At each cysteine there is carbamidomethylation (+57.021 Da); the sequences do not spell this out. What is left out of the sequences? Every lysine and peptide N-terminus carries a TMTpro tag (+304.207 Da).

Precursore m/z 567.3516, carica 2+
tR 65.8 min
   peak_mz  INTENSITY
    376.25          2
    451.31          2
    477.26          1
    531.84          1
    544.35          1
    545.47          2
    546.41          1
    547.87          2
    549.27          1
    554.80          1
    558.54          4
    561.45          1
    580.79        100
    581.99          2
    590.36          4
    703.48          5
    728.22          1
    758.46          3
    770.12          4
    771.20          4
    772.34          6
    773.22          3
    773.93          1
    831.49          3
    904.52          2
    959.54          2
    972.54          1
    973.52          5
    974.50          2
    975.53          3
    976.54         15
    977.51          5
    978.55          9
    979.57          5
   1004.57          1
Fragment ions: 758.46 (y6), 590.36 (b3), 703.48 (b4), 831.49 (b5), 959.54 (b6), 558.54 (prec-H2O(2+))
Putative peptide: ATLLQQR
Certainty: 90%
Could also be: none found
Modified residues: only the fixed ones | Theoretical neutral mass: 1132.6889 Da | Precursor mass error: -0.2 ppm | Matched intensity: 10% | Bonds covered: 5 of 6 | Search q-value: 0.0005 | Protein's organism: Homo sapiens | Neutral mass: 1132.689 Da

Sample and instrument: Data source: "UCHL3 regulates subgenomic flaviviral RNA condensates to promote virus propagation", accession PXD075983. Organism: Homo sapiens. The sample: strain: HEK293; material: streptavidin pulldown of cell lysate; extract: biotinylated proteins (BASU proximity labelling, streptavidin enrichment); mixed conditions: ZIKV sfRNA-BoxB or control RNA motif, Zika virus or mock infection. The protease used was trypsin. These are CID spectra acquired on Q Exactive HF. Fragments were measured at unit resolution, so match them within 0.5 m/z.